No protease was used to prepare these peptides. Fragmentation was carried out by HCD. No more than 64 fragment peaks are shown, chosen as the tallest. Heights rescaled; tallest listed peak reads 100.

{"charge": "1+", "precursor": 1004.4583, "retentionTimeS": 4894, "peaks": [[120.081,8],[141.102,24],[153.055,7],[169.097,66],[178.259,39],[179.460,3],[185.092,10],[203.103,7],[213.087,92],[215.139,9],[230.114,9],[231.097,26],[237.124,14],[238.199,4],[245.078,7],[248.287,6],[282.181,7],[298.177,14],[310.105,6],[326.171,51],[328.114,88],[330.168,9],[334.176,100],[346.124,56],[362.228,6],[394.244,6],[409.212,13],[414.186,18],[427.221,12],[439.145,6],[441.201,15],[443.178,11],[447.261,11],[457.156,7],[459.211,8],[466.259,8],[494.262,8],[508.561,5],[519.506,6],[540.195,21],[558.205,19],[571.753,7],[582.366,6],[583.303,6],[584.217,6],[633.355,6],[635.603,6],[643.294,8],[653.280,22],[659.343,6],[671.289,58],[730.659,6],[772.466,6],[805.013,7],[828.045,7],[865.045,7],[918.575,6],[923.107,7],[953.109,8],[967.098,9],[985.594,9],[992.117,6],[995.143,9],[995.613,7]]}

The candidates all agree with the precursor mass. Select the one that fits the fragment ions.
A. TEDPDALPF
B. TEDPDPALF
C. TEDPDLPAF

Answer C: TEDPDLPAF. Ion types: b and y; matched: 6 for A, 6 for B and 9 for C.

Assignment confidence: 99%
What each peak is:
237.124 y(2)
334.176 y(3)
447.261 y(4)
659.343 y(6)
231.097 b(2)
346.124 b(3)
443.178 b(4)
558.205 b(5)
671.289 b(6)
540.195 b(5)-H2O
653.280 b(6)-H2O
203.103 a(2)
643.294 a(6)
282.181 internal-LPA
326.171 internal-PDL
328.114 internal-DPD
441.201 internal-DPDL
457.156 internal-EDPD
494.262 internal-PDLPA
120.081 imm(F)